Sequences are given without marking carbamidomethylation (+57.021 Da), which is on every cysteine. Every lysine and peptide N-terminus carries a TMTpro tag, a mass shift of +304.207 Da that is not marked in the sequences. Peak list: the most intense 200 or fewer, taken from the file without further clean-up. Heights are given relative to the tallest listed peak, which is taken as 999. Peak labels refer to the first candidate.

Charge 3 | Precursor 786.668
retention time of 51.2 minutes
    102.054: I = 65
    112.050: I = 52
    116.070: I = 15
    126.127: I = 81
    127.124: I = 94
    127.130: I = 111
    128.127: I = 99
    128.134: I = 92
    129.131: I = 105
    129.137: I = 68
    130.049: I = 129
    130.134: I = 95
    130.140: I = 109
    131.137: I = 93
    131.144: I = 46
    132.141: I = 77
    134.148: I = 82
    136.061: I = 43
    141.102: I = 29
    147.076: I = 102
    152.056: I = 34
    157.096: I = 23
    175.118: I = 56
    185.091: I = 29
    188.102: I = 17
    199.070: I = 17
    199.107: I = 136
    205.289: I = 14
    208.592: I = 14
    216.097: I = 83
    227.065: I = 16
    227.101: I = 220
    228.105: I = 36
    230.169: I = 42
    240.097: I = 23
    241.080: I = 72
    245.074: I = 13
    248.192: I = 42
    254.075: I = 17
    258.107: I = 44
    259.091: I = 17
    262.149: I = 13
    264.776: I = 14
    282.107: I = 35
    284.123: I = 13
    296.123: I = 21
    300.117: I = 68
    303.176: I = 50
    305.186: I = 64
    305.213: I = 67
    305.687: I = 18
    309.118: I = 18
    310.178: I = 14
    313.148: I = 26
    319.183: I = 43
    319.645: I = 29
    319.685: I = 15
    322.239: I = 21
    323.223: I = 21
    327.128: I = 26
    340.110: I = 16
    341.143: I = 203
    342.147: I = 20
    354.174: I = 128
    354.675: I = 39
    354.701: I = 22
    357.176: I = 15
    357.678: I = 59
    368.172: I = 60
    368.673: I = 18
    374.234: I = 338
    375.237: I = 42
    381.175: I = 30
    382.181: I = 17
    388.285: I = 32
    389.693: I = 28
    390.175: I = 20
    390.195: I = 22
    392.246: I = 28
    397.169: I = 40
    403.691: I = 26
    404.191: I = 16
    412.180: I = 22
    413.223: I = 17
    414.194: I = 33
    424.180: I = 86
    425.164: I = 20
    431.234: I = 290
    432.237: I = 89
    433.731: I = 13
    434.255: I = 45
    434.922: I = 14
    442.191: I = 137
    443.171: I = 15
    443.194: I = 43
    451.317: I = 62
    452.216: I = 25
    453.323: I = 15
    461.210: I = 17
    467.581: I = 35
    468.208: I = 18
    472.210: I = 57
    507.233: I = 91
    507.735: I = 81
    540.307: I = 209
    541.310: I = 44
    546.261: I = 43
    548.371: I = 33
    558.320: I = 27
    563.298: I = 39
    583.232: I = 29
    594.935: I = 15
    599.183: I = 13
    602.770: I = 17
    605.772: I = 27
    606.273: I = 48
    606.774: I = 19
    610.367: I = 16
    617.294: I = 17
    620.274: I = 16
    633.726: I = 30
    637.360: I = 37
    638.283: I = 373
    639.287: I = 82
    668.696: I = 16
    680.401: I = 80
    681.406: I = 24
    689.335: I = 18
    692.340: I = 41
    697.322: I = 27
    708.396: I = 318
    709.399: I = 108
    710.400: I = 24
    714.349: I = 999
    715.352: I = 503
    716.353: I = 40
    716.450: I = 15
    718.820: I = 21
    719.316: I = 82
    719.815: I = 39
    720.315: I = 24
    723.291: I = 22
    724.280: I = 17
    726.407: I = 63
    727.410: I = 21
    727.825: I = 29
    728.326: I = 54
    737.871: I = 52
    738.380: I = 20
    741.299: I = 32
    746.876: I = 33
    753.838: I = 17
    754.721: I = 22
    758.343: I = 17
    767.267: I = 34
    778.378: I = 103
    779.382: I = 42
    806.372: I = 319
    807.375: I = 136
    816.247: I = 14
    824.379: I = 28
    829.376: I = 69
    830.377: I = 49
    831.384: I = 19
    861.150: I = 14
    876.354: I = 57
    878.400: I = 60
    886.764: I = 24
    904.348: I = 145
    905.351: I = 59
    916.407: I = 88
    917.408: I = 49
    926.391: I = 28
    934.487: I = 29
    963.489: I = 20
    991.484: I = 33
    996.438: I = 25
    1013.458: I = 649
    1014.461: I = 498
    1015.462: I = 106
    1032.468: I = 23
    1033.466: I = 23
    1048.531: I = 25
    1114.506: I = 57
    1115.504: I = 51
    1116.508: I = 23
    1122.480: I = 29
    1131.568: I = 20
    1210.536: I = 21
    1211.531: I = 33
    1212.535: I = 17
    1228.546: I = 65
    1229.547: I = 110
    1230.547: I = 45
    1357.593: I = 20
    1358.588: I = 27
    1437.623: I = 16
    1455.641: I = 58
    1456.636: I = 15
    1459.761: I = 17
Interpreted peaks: 175.118 y1, 303.176 y3, 431.234 y4, 546.261 y5, 617.294 y6, 714.349 y7, 357.678 y7(2+), 829.376 y8, 916.407 y9, 1013.458 y10, 507.233 y10(2+), 1114.506 y11, 1228.546 y12, 1357.593 y13, 727.825 y14(2+), 472.210 b1, 904.348 b5, 413.223 y4-H2O, 697.322 y7-NH3, 996.438 y10-NH3, 1210.536 y12-H2O, 1211.531 y12-NH3, 605.772 y12-H2O(2+), 1437.623 y14-NH3, 718.820 y14-H2O(2+), 719.316 y14-NH3(2+), 638.283 b3-H3PO4, 806.372 b5-H3PO4, 1032.468 b7-H3PO4, 876.354 a5, 157.096 int(PS-CO), 185.091 int(PS), 188.102 int(NT-CO), 199.107 int(TP), 216.097 int(NT), 227.101 int(PE), 282.107 int(PSD-H2O), 284.123 int(DPA), 300.117 int(PSD), 313.148 int(NTP), 341.143 int(PEN), 397.169 int(PSDP), 412.180 int(APEN), 442.191 int(PENT), 468.208 int(PSDPA), 583.232 int(PSDPAD), 102.054 imm E, 305.213 intact tag, 126.127 tag reporter, 127.124 tag reporter, 127.130 tag reporter, 128.127 tag reporter, 128.134 tag reporter, 129.131 tag reporter, 129.137 tag reporter, 130.134 tag reporter, 130.140 tag reporter, 131.137 tag reporter, 131.144 tag reporter, 132.141 tag reporter, 134.148 tag reporter, 228.105 int(PE) 13C, 342.147 int(PEN) 13C, 432.237 y4 13C, 443.194 int(PENT) 13C, 507.735 y10(2+) 13C, 639.287 b3-H3PO4 13C, 715.352 y7 13C, 716.353 y7 13C2, 719.815 y14-NH3(2+) 13C, 720.315 y14-NH3(2+) 13C2, 807.375 b5-H3PO4 13C, 830.377 y8 13C, 831.384 y8 13C2, 905.351 b5 13C, 917.408 y9 13C, 1014.461 y10 13C, 1015.462 y10 13C2, 1033.466 b7-H3PO4 13C, 1115.504 y11 13C, 1116.508 y11 13C2, 1212.535 y12-NH3 13C, 1358.588 y13 13C
Assignment: S[Phospho]PS[Phospho]PAPENTPSDPADQGAR
Estimated confidence: high
Modifications: phosphorylation on S1 and phosphorylation on S3 | Explained intensity: 64% | Backbone bonds with an ion: 14 of 18 | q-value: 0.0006 | Neutral mass: 2356.982 Da | Residues whose order the peaks leave open: P2-A5, G17-A18

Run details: Recorded for this sample: fraction: 1. The proteins underwent trypsin digestion. Fragmentation: HCD.